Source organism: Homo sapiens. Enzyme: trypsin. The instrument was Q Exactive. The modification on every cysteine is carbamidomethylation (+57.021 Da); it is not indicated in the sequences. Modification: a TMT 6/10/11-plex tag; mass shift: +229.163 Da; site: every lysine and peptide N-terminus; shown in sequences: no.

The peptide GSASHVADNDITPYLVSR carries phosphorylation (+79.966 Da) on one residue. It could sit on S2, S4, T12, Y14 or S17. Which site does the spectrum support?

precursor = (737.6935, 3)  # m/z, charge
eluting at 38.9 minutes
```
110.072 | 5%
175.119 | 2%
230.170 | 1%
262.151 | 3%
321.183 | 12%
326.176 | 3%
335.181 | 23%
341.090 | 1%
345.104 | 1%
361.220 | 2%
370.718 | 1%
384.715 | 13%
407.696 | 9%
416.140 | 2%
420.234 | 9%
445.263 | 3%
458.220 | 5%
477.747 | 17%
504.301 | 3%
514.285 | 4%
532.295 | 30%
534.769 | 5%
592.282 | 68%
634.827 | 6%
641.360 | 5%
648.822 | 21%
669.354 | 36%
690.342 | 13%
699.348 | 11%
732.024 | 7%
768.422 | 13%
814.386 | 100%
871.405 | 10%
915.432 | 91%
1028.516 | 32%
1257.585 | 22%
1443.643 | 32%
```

Localization to Y14 is in line with y6++ at 407.696, b12++ at 699.348 and y6 at 814.386; localization to T12 is not. y2 at 262.151 and y3 at 361.220 can be explained by Y14 but not by S17. The ions b10++ at 592.282, y6 at 814.386 and y7 at 915.432 fit Y14 and not S4. Localized to Y14: GSASHVADNDITPY(+79.97)LVSR.

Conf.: 99%
Marked peaks: {"Imm-H": 110.072, "y1": 175.119, "intact tag": 230.170, "y2": 262.151, "b5-H2O++": 326.176, "b5++": 335.181, "internal-PY(+79.97)": 341.090, "internal-DND": 345.104, "y3": 361.220, "b6++": 384.715, "y6++": 407.696, "internal-ADND": 416.140, "b7++": 420.234, "b3": 445.263, "y7++": 458.220, "b8++": 477.747, "a4": 504.301, "b4-H2O": 514.285, "b4": 532.295, "b9++": 534.769, "b10++": 592.282, "a5": 641.360, "b11++": 648.822, "b5": 669.354, "b12-H2O++": 690.342, "b12++": 699.348, "p-NH3+++": 732.024, "b6": 768.422, "y6": 814.386, "y7": 915.432, "y8": 1028.516, "y10": 1257.585, "y12": 1443.643}